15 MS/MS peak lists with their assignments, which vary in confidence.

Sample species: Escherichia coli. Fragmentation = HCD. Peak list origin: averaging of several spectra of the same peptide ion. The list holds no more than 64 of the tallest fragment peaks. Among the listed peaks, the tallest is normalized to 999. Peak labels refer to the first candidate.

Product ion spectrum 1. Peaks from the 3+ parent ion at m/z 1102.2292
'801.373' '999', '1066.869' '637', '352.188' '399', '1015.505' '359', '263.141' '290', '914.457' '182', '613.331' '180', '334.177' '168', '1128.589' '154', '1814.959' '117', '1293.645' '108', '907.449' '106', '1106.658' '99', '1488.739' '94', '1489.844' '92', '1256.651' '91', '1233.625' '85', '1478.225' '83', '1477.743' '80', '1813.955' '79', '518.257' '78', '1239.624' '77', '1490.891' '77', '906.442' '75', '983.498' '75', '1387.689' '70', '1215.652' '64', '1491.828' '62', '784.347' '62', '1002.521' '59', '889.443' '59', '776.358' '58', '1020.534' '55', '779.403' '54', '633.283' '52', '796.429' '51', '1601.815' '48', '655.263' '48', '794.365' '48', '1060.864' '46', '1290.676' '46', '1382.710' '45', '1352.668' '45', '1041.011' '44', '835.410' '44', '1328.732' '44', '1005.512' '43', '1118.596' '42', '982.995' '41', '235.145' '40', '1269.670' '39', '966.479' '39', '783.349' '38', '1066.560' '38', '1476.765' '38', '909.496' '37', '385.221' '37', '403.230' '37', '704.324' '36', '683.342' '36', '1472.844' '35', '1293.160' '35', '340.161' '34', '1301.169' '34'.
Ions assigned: 403.230 = y(3), 518.257 = y(4), 633.283 = y(5), 704.324 = y(6), 801.373 = y(7), 914.457 = y(8), 1015.505 = y(9), 1128.589 = y(10), 1256.651 = y(11), 1387.689 = y(12), 1488.739 = y(13), 1601.815 = y(14), 794.365 = b(8), 907.449 = b(9), 1020.534 = b(10), 1290.676 = b(13), 385.221 = y(3)-H2O, 784.347 = y(7)-NH3, 1239.624 = y(11)-NH3, 340.161 = b(4)-H2O, 776.358 = b(8)-H2O, 889.443 = b(9)-H2O, 1002.521 = b(10)-H2O, 655.263 = internal PADDQQ
Candidate: GQTAYSSVILGNVGN(deam)QLLTMQITLPADDQQK (fairly high, 85%); GQTAYSSVILGN(deam)VGNQLLTMQITLPADDQQK (very low, 15%)

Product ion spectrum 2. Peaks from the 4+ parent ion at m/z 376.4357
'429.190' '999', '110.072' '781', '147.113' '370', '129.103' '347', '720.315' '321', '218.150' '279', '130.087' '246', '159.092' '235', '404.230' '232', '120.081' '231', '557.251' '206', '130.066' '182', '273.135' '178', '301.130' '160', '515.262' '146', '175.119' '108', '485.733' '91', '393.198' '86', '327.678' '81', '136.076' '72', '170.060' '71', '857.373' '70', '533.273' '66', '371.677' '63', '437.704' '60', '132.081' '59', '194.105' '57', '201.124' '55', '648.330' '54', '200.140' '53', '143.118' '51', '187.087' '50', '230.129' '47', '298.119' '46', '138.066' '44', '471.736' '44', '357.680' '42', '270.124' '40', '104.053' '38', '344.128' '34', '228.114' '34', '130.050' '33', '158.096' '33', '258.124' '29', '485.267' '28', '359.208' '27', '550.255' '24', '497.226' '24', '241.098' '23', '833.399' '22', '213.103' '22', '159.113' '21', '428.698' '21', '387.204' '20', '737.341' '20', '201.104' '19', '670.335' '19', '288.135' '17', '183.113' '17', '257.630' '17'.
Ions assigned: 147.113 = y(1), 218.150 = y(2), 404.230 = y(3), 533.273 = y(4), 301.130 = b(2), 257.630 = b(4)++, 371.677 = b(6)++, 857.373 = b(7), 429.190 = b(7)++, 485.733 = b(8)++, 550.255 = b(9)++, 129.103 = y(1)-H2O, 130.087 = y(1)-NH3, 200.140 = y(2)-H2O, 201.124 = y(2)-NH3, 387.204 = y(3)-NH3, 194.105 = y(3)-NH3++, 515.262 = y(4)-H2O, 497.226 = b(4)-NH3, 273.135 = a(2), 230.129 = internal WA-CO, 258.124 = internal WA, 344.128 = internal PMD, 104.053 = immonium M, 110.072 = immonium H, 136.076 = immonium Y, 159.092 = immonium W
Candidate: HYGRPMDIEWAK (high, 99%)

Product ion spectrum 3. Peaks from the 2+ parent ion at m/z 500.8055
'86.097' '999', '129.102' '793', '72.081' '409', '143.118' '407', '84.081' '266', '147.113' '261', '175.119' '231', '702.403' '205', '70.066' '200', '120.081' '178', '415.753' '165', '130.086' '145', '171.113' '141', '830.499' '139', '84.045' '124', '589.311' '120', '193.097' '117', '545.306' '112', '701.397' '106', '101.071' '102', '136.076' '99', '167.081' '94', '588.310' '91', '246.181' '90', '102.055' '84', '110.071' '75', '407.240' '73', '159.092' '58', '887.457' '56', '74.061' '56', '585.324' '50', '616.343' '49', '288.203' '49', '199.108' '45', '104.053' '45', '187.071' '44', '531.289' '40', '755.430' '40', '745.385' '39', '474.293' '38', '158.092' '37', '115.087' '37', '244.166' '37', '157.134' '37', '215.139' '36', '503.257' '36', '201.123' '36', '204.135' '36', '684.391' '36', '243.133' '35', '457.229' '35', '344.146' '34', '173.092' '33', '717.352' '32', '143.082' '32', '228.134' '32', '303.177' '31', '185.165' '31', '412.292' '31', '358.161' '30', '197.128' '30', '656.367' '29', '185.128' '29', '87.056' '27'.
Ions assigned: 147.113 = y(1), 246.181 = y(2), 474.293 = y(4), 702.403 = y(6), 830.499 = y(7), 415.753 = y(7)++, 171.113 = b(2), 412.292 = b(4), 656.367 = b(6), 755.430 = b(7), 129.102 = y(1)-H2O, 130.086 = y(1)-NH3, 684.391 = y(6)-H2O, 407.240 = y(7)-NH3++, 143.118 = a(2), 344.146 = internal DEV, 358.161 = internal IDE, 457.229 = internal IDEV, 72.081 = immonium V, 84.045 = immonium E-H2O, 84.081 = immonium K-NH3, 86.097 = immonium L/I, 102.055 = immonium E
Candidate: GIKIDEVVK (high, 99%)

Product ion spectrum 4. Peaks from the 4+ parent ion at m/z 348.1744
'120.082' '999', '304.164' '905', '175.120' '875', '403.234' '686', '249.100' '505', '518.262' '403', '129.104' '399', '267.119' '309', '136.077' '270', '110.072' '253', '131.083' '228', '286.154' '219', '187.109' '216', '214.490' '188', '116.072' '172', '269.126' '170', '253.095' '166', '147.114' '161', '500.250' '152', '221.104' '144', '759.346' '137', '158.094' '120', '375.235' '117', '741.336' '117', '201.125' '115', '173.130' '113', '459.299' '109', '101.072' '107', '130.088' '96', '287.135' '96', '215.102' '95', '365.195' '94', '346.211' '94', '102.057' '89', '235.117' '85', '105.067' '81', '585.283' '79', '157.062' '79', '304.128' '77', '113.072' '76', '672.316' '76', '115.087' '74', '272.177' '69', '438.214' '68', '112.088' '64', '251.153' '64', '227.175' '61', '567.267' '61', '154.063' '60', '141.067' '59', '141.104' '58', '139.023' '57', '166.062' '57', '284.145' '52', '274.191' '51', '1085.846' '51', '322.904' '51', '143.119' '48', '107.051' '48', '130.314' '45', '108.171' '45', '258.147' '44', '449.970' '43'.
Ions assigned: 175.120 = y(1), 304.164 = y(2), 403.234 = y(3), 518.262 = y(4), 438.214 = b(4), 585.283 = b(5), 672.316 = b(6), 759.346 = b(7), 158.094 = y(1)-NH3, 286.154 = y(2)-H2O, 287.135 = y(2)-NH3, 500.250 = y(4)-H2O, 567.267 = b(5)-H2O, 741.336 = b(7)-H2O, 173.130 = internal SI-CO, 187.109 = internal DV-CO, 201.125 = internal SI, 215.102 = internal DV, 253.095 = internal HD, 102.057 = immonium E, 110.072 = immonium H, 112.088 = immonium R-NH3, 120.082 = immonium F
Candidate: GKHDFSSIDVER (high, 99%)

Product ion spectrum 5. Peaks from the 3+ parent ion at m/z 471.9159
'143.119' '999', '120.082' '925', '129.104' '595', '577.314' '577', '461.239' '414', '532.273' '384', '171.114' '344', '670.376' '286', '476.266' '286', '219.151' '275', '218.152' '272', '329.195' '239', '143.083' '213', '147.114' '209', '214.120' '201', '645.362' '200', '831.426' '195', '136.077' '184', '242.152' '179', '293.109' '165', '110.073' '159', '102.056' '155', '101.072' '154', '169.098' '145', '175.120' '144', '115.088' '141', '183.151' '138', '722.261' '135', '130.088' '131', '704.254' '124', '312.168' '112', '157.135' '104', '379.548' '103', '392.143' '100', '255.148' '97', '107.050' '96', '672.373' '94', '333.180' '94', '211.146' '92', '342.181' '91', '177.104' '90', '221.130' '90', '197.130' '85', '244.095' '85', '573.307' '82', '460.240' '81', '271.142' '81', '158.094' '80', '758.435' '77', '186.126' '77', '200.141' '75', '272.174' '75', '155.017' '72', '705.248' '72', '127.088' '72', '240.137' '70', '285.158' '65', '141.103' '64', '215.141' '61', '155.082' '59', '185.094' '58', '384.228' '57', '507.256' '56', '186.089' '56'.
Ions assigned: 147.114 = y(1), 218.152 = y(2), 333.180 = y(3), 461.239 = y(5), 532.273 = y(6), 645.362 = y(7), 831.426 = y(9), 171.114 = b(2), 242.152 = b(3), 384.228 = b(5), 129.104 = y(1)-H2O, 130.088 = y(1)-NH3, 200.141 = y(2)-H2O, 507.256 = y(11)-NH3++, 143.119 = a(2), 214.120 = internal AAA, 244.095 = internal GAD, 271.142 = internal AAQ, 285.158 = internal AAAA, 342.181 = internal AAAQ, 101.072 = immonium Q, 102.056 = immonium E
Candidate: GIAAAAQGELAGADAK (high, 99%)

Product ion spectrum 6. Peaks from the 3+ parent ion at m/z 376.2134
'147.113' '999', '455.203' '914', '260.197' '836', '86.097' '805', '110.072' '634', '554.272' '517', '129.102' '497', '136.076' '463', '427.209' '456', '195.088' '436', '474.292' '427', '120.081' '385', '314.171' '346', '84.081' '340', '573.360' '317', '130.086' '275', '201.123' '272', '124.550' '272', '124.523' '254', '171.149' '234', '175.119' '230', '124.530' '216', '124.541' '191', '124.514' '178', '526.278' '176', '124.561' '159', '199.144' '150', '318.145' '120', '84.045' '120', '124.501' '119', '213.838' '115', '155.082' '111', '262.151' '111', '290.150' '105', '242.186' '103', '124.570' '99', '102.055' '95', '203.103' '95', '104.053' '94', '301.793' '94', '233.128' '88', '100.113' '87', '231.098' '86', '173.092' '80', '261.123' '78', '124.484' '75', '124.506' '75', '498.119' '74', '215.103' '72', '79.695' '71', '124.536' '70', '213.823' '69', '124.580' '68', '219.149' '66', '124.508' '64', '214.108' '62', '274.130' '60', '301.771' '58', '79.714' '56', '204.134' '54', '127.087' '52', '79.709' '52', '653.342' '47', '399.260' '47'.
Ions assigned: 147.113 = y(1), 260.197 = y(2), 474.292 = y(4), 573.360 = y(5), 195.088 = b(2), 455.203 = b(4), 554.272 = b(5), 653.342 = b(6), 129.102 = y(1)-H2O, 130.086 = y(1)-NH3, 242.186 = y(2)-H2O, 274.130 = b(3)-H2O, 427.209 = a(4), 526.278 = a(5), 127.087 = internal GP-CO, 155.082 = internal GP, 171.149 = internal VV-CO, 199.144 = internal VV, 215.103 = internal VD, 233.128 = internal PY-CO, 261.123 = internal PY, 314.171 = internal VVD, 318.145 = internal GPY, 84.081 = immonium K-NH3, 86.097 = immonium L/I, 110.072 = immonium H, 136.076 = immonium Y
Candidate: HGPYVVVDIK (high, 99%)

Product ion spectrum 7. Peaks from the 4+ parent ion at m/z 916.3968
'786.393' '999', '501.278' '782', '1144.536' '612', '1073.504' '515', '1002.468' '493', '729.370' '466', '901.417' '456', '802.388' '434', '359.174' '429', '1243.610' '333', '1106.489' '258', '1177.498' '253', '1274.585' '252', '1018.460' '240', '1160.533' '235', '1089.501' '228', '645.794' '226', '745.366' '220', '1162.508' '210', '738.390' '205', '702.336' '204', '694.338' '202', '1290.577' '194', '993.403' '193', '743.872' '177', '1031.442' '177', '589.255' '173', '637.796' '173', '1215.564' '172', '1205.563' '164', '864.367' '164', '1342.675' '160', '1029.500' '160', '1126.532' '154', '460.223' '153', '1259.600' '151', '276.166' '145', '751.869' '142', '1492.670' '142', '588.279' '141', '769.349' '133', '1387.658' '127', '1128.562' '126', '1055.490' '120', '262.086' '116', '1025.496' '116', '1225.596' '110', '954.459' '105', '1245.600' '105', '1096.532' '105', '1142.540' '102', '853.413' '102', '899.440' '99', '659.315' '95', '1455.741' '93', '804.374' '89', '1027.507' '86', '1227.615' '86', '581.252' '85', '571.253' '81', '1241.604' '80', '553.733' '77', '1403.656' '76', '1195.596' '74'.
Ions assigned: 769.349 = y(6), 1031.442 = y(8), 1144.536 = y(9), 1215.564 = y(10), 901.417 = y(15)++, 1245.600 = y(22)++, 1126.532 = y(9)-H2O
Candidate: HDTSDYGFSYGAGLQFN(deam)PM(ox)ENVALDFSYEQSR (low, 50%); HDTSDYGFSYGAGLQFNPM(ox)EN(deam)VALDFSYEQSR (very low, 5%); none of these (low, 45%)

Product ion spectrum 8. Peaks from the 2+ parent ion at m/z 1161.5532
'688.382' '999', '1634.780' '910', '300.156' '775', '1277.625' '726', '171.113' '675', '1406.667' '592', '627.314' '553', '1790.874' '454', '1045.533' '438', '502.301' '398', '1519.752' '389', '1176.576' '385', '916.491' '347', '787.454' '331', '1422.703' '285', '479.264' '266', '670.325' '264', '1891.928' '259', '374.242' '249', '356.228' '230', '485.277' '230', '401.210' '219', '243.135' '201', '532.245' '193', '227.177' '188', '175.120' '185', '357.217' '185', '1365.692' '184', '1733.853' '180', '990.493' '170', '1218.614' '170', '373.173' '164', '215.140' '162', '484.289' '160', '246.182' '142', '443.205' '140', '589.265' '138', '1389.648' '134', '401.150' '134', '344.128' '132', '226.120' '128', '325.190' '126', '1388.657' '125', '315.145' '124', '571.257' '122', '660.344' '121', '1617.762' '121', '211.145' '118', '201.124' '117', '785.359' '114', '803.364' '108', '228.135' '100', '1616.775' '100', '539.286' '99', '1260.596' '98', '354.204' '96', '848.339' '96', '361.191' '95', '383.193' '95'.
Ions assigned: 246.182 = y(2), 374.242 = y(3), 502.301 = y(4), 688.382 = y(5), 787.454 = y(6), 916.491 = y(7), 1045.533 = y(8), 1176.576 = y(9), 1519.752 = y(12), 1733.853 = y(14), 1790.874 = y(15), 1891.928 = y(16), 171.113 = b(2), 300.156 = b(3), 532.245 = b(5), 589.265 = b(6), 803.364 = b(8), 356.228 = y(3)-H2O, 357.217 = y(3)-NH3, 484.289 = y(4)-H2O, 485.277 = y(4)-NH3, 1260.596 = y(10)-NH3, 1389.648 = y(11)-NH3, 1617.762 = y(13)-NH3, 571.257 = b(6)-H2O, 670.325 = b(7)-H2O, 785.359 = b(8)-H2O, 215.140 = internal LE-CO, 228.135 = internal QV, 243.135 = internal LE, 315.145 = internal WQ, 373.173 = internal TGVD, 443.205 = internal WQQ
Candidate: GLEMTGVDLETMEEVWQQVK (high, 99%)

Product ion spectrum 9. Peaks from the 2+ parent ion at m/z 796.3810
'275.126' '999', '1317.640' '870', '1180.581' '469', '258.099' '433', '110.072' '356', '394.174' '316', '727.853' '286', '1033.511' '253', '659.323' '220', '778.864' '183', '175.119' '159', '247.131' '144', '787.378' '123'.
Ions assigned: 175.119 = y(1), 1033.511 = y(9), 1180.581 = y(10), 1317.640 = y(11), 659.323 = y(11)++, 727.853 = y(12)++, 275.126 = b(2), 394.174 = b(3)-H2O, 247.131 = a(2), 787.378 = prec-H2O++, 110.072 = immonium H
Candidate: HHHFSQQALMAER (fairly high, 90%)

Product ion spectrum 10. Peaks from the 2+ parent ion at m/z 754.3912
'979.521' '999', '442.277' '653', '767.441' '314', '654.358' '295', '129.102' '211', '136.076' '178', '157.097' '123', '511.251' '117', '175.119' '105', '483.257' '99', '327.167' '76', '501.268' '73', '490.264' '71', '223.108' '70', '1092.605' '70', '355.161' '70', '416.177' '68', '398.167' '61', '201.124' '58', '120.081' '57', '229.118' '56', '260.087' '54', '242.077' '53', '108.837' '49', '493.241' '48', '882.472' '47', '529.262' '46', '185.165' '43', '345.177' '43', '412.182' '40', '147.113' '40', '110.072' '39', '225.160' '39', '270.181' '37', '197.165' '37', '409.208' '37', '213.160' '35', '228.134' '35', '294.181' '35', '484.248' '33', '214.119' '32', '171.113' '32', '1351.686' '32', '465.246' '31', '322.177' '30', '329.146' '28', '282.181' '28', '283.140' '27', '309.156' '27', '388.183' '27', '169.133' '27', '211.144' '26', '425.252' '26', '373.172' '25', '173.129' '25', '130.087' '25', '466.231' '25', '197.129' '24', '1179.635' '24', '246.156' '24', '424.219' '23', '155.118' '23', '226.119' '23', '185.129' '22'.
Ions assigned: 175.119 = y(1), 246.156 = y(2), 442.277 = y(4), 654.358 = y(6), 767.441 = y(7), 882.472 = y(8), 979.521 = y(9), 490.264 = y(9)++, 1092.605 = y(10), 1179.635 = y(11), 1351.686 = y(13), 157.097 = b(2), 214.119 = b(3), 329.146 = b(4), 416.177 = b(5), 529.262 = b(6), 425.252 = y(4)-NH3, 398.167 = b(5)-H2O, 511.251 = b(6)-H2O, 129.102 = a(2), 388.183 = a(5), 501.268 = a(6), 169.133 = internal PV-CO, 171.113 = internal VA, 173.129 = internal SI-CO, 197.129 = internal PV, 201.124 = internal SI, 211.144 = internal IP, 229.118 = internal DI, 242.077 = internal GN(deam)S-H2O, 260.087 = internal GN(deam)S, 373.172 = internal GN(deam)SI, 409.208 = internal PDPV
Candidate: GVGN(deam)SIPDIPDPVAR (high, 99%)

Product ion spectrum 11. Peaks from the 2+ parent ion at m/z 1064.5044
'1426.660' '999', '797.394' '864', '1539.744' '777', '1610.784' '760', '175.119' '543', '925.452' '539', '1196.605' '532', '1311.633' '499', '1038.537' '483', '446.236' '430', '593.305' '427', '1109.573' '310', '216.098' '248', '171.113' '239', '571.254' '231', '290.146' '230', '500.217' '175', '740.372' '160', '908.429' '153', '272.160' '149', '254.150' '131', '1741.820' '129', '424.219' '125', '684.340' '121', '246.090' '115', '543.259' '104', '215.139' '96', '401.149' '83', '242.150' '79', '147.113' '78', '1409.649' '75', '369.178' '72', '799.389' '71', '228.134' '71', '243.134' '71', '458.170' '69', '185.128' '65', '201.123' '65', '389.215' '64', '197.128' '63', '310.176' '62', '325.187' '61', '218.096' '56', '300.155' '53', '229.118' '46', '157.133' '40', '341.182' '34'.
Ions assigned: 175.119 = y(1), 290.146 = y(2), 389.215 = y(3), 446.236 = y(4), 593.305 = y(5), 740.372 = y(6), 797.394 = y(7), 925.452 = y(8), 1038.537 = y(9), 1109.573 = y(10), 1196.605 = y(11), 1311.633 = y(12), 1426.660 = y(13), 1539.744 = y(14), 1610.784 = y(15), 1741.820 = y(16), 171.113 = b(2), 272.160 = b(3), 908.429 = y(8)-NH3, 254.150 = b(3)-H2O, 369.178 = b(4)-H2O, 500.217 = b(5)-H2O, 571.254 = b(6)-H2O, 684.340 = b(7)-H2O, 157.133 = internal AL-CO, 185.128 = internal AL, 197.128 = internal LT-H2O, 201.123 = internal LD-CO, 215.139 = internal LT, 229.118 = internal LD, 242.150 = internal LQ, 300.155 = internal ALD
Candidate: GLTN(deam)MALDDSALQGFFGVDR (high, 99%)

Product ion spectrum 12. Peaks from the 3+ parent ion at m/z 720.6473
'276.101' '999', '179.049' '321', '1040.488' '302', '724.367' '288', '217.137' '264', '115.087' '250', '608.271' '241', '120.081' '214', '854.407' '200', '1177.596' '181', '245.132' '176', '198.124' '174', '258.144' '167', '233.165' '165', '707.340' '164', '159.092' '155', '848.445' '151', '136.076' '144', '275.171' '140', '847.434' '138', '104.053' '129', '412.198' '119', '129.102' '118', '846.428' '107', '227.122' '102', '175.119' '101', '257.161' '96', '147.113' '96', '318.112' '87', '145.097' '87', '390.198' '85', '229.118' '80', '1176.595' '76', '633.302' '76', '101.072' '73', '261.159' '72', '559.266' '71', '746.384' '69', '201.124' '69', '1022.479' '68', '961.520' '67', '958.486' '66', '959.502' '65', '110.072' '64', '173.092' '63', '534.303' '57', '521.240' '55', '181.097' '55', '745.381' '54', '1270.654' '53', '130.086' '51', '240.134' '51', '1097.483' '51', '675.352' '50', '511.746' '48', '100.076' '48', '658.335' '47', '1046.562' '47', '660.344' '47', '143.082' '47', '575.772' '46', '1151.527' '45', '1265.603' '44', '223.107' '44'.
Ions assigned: 179.049 = y(1), 276.101 = y(2), 101.072 = immonium Q, 104.053 = immonium M, 110.072 = immonium H, 136.076 = immonium Y, 159.092 = immonium W
Candidate: GNWQLVMHNYEEASPQPC(cam) (low, 60%); none of these (low, 40%)

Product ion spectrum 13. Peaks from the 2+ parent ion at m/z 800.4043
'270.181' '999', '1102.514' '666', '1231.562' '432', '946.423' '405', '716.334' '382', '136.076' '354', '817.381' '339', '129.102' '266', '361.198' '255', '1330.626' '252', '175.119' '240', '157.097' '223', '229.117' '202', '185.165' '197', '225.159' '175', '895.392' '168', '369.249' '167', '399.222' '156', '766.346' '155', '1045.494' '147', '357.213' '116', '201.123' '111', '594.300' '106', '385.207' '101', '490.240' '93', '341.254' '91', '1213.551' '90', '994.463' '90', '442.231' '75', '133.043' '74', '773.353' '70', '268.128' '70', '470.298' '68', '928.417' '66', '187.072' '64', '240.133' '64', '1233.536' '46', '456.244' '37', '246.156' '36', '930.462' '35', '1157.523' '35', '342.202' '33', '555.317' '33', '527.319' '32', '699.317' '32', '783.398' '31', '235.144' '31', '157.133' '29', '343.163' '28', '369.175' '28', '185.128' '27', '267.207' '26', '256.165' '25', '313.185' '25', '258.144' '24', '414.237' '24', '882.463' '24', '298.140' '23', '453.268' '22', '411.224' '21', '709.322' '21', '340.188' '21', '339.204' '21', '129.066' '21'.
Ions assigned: 175.119 = y(1), 361.198 = y(2), 490.240 = y(3), 716.334 = y(5), 817.381 = y(6), 946.423 = y(7), 1045.494 = y(8), 1102.514 = y(9), 1231.562 = y(10), 1330.626 = y(11), 157.097 = b(2), 270.181 = b(3), 369.249 = b(4), 555.317 = b(6), 928.417 = y(7)-H2O, 1213.551 = y(10)-H2O, 129.102 = a(2), 341.254 = a(4), 527.319 = a(6), 187.072 = internal EG, 201.123 = internal VE-CO, 229.117 = internal VE, 342.202 = internal IVE, 385.207 = internal VEGV, 399.222 = internal IVEG
Candidate: GVIVEGVETPEEWR (high, 99%)

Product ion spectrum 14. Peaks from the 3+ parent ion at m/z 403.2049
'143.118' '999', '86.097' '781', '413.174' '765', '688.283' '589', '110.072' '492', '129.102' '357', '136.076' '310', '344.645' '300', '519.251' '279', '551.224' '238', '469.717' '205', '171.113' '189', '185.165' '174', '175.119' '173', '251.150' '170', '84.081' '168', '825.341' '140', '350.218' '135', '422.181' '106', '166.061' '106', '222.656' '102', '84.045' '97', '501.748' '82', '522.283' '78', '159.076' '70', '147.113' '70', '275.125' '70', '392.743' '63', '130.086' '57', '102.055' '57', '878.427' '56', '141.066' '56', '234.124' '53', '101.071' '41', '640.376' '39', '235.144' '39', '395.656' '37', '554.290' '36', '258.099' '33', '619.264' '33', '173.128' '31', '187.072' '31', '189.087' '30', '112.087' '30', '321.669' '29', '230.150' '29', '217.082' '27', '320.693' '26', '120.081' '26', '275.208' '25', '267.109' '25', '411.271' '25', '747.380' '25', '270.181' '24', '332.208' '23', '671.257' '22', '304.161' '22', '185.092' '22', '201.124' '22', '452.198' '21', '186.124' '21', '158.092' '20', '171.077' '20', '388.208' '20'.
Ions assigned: 175.119 = y(1), 422.181 = y(3), 551.224 = y(4), 688.283 = y(5), 344.645 = y(5)++, 825.341 = y(6), 413.174 = y(6)++, 469.717 = y(7)++, 519.251 = y(8)++, 171.113 = b(2), 270.181 = b(3), 158.092 = y(1)-NH3, 267.109 = y(4)-H2O++, 671.257 = y(5)-NH3, 143.118 = a(2), 189.087 = internal ES-CO, 217.082 = internal ES, 251.150 = internal IH, 275.125 = internal HH, 350.218 = internal VIH, 388.208 = internal IHH, 84.045 = immonium E-H2O, 86.097 = immonium L/I, 102.055 = immonium E, 110.072 = immonium H, 112.087 = immonium R-NH3
Candidate: GLVIHHESC(cam)R (high, 99%)

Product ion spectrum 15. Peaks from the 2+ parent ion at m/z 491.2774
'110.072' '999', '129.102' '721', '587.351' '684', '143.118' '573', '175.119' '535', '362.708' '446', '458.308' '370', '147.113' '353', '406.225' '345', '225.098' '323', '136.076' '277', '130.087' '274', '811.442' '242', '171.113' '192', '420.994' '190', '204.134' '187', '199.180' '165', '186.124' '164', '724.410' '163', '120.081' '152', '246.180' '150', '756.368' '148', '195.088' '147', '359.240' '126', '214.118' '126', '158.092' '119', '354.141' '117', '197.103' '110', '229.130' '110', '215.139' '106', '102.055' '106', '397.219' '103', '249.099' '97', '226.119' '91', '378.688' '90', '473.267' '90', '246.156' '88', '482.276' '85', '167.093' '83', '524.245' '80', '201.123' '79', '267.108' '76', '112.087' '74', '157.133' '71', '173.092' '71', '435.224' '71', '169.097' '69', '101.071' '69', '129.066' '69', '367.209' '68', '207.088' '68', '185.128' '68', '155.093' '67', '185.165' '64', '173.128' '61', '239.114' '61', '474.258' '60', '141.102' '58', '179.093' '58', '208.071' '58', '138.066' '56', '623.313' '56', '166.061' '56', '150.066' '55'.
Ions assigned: 175.119 = y(1), 246.156 = y(2), 359.240 = y(3), 458.308 = y(4), 587.351 = y(5), 724.410 = y(6), 362.708 = y(6)++, 811.442 = y(7), 406.225 = y(7)++, 171.113 = b(2), 524.245 = b(5), 623.313 = b(6), 158.092 = y(1)-NH3, 229.130 = y(2)-NH3, 397.219 = y(7)-H2O++, 143.118 = a(2), 482.276 = prec-H2O++, 157.133 = internal IA-CO, 173.128 = internal LS-CO, 185.128 = internal IA, 197.103 = internal SH-CO, 201.123 = internal LS, 207.088 = internal SH-H2O, 225.098 = internal SH, 239.114 = internal HE-CO, 249.099 = internal HE-H2O, 267.108 = internal HE, 354.141 = internal SHE, 102.055 = immonium E, 110.072 = immonium H, 112.087 = immonium R-NH3
Candidate: GLSHEVIAR (high, 99%)